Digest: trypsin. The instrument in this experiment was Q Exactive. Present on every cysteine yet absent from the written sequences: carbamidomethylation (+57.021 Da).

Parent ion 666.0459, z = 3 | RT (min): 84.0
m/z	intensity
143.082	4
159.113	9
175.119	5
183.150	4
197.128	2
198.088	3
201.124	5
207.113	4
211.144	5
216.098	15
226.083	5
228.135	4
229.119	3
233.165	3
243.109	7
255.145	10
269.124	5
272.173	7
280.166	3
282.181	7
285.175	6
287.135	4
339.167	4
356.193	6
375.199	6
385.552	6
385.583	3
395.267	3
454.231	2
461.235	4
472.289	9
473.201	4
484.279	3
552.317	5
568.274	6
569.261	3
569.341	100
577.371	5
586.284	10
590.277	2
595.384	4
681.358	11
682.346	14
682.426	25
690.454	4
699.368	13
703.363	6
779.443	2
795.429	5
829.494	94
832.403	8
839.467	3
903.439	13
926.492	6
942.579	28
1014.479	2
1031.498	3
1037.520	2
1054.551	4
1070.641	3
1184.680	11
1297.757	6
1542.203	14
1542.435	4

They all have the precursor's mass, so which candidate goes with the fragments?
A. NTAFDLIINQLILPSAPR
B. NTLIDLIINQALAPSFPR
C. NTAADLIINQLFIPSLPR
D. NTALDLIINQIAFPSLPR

C fits best. Counting the matched b and y ions gives 4 for A, 3 for B, 18 for C and 7 for D.

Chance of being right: 99%
Identified fragments: 143.082 -> int AA; 175.119 -> y1; 183.150 -> int IP-CO; 198.088 -> b2-H2O; 201.124 -> int SL; 211.144 -> int IP; 216.098 -> b2; 228.135 -> y4-NH3²⁺; 229.119 -> int DL; 243.109 -> int NQ; 255.145 -> y2-NH3; 269.124 -> b3-H2O; 272.173 -> y2; 285.175 -> y5²⁺; 287.135 -> b3; 356.193 -> int INQ; 472.289 -> y4; 473.201 -> b5; 552.317 -> y5-NH3; 568.274 -> b6-H2O; 569.261 -> b6-NH3; 569.341 -> y5; 586.284 -> b6; 681.358 -> b7-H2O; 682.346 -> b7-NH3; 682.426 -> y6; 699.368 -> b7; 795.429 -> b8-NH3; 829.494 -> y7; 926.492 -> b9; 942.579 -> y8; 1037.520 -> b10-NH3; 1054.551 -> b10; 1070.641 -> y9; 1184.680 -> y10; 1297.757 -> y11